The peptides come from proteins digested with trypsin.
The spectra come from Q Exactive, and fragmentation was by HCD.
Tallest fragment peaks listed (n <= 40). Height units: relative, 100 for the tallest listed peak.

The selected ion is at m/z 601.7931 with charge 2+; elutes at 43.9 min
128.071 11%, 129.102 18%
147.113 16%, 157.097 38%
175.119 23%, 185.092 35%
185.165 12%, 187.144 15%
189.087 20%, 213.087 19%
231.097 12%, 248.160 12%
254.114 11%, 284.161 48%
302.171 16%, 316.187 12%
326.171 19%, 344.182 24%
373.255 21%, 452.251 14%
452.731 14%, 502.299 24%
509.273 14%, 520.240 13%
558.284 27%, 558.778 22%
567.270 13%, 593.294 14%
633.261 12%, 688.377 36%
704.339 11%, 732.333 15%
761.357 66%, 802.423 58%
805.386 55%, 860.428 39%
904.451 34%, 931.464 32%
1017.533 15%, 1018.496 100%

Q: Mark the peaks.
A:
- y1 +R, 175.12
- y3 +VV, 373.26
- y4 +E, 502.30
- y5 +W, 688.38
- y6 +N, 802.42
- y7 +E, 931.46
- y8 +S, 1018.50
- y9^2 +P, 558.28
- b2 +SP, 185.09
- b3-H2O, 254.11
- a2, 157.10

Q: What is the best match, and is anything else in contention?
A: {"SPSENWEVVR": "99%"}

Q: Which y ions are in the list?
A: y1, y3, y4, y5, y6, y7, y8 and y9.

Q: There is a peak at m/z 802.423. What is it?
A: m/z 802.423 is assigned as y6, that is, the last 6 residues (NWEVVR), charge 1+.

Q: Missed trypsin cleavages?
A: None were missed.